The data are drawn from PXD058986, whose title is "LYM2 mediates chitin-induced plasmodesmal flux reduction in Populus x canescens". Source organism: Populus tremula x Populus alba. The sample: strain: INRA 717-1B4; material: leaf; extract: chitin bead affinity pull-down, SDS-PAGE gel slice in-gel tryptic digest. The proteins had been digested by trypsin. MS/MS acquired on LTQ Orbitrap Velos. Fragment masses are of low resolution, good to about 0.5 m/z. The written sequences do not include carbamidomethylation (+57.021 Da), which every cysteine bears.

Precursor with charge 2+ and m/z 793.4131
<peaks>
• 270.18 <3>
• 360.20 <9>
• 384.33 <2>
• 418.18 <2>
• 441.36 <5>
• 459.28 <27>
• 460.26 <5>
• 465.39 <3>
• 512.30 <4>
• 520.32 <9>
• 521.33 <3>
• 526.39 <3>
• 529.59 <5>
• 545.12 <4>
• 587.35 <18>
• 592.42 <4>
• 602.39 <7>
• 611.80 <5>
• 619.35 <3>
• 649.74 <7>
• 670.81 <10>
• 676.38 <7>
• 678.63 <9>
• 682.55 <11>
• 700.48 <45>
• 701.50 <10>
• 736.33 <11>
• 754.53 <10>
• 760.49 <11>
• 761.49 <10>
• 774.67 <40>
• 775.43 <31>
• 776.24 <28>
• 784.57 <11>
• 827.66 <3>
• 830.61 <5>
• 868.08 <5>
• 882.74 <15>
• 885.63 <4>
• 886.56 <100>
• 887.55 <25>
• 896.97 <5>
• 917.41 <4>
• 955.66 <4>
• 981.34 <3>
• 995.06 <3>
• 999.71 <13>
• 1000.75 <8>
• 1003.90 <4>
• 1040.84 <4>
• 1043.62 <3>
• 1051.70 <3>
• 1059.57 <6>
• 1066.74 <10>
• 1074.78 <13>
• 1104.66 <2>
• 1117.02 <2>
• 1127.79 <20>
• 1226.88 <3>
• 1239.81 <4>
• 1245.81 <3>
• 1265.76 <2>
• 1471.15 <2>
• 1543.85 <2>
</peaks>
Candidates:
#1 [+27.9949]-SPFVQIPLGVTEDR	good, 85%
PTMs: formylation on the N-terminus; Theoretical neutral mass: 1584.8148 Da; Explained intensity: 57%; Bonds covered: 8 of 13; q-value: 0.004; Precursor neutral mass: 1584.812 Da; Stretches of unproven order: P2-F3, P7-L8, T11-R14
Assigned peaks: 886.56 [y(8)] | 700.48 [b(6)] | 459.28 [b(4)] | 887.55 [y(8) M+1] | 1127.79 [y(10)] | 587.35 [b(5)] | 999.71 [y(9)] | 736.33 [y(13)++] | 682.55 [b(6)-H2O] | 784.57 [p-H2O++] | 1066.74 [b(10)] | 701.50 [b(6) M+1] | 360.20 [b(3)] | 520.32 [y(4)] | 678.63 [y(12)-H2O++] | 1000.75 [y(9) M+1] | 676.38 [y(6)] | 602.39 [y(5)-NH3] | 441.36 [b(4)-H2O] | 460.26 [b(4) M+1] | 619.35 [y(5)] | 1226.88 [y(11)] | 521.33 [y(4) M+1]